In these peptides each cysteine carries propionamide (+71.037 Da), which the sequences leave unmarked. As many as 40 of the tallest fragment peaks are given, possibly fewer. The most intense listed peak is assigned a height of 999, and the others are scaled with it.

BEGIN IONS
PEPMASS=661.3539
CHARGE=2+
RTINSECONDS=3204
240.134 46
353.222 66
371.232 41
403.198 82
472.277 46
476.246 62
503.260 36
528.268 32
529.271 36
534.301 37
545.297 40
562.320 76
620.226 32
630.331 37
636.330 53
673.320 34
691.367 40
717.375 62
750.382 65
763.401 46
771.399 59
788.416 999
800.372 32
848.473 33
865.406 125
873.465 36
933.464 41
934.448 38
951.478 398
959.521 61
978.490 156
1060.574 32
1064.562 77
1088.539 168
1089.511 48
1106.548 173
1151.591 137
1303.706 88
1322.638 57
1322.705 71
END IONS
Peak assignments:
b3-H2O	240.134
b4-H2O	353.222
b4	371.232
y8^2+	476.246
internal PETLS	528.268
b5	534.301
y5-NH3	545.297
y5	562.320
y6	691.367
y7-NH3	771.399
y7	788.416
y8-H2O	933.464
y8-NH3	934.448
y8	951.478
y9	1064.562
y10	1151.591
Suggested sequence: GISIYPETLSNK (confidence 99%)
Modified residues: none
Monoisotopic mass: 1320.6925 Da
Bonds covered: 6 of 11
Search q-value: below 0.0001
Source protein: Synaptotagmin-11 (SYT11, Q9BT88)
Organism: Homo sapiens

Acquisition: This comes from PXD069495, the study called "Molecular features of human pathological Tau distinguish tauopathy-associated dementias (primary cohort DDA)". Species: Homo sapiens. Recorded for this sample: material: cerebral cortex; clinical group: Alzheimer disease; extract: sarkosyl-insoluble fraction. The digestion used trypsin. The experiment used timsTOF Pro as its mass spectrometer.